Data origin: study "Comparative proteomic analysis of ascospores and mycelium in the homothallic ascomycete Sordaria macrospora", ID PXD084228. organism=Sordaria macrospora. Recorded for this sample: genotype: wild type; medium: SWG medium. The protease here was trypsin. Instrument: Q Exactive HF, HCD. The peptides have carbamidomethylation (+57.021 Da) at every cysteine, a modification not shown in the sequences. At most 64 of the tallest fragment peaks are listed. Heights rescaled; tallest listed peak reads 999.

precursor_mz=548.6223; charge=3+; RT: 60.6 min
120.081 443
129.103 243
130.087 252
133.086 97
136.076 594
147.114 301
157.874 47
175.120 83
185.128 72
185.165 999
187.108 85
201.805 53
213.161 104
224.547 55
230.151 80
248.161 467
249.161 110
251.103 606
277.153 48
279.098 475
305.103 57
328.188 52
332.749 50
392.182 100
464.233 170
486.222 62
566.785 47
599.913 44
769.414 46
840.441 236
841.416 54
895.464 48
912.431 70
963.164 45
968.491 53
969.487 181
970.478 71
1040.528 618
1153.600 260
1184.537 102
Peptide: IVDYLAEAGLISETK, carrying a sodium ion in place of a proton (+21.982 Da) at an undetermined site
Chance of being right: 90%
Protein's organism: Sordaria macrospora
Interpreted peaks: y1-H2O (129.103) | y1-NH3 (130.087) | Y immonium (136.076) | y1 (147.114) | LA internal (185.128) | a2 (185.165) | b2 (213.161) | y2-H2O (230.151) | y2 (248.161) | DY-CO internal (251.103) | DY internal (279.098) | b3 (328.188) | DYL internal (392.182) | y4 (486.222) | y7 (769.414) | y8 (840.441) | y9 (969.487) | y10 (1040.528) | y11 (1153.600)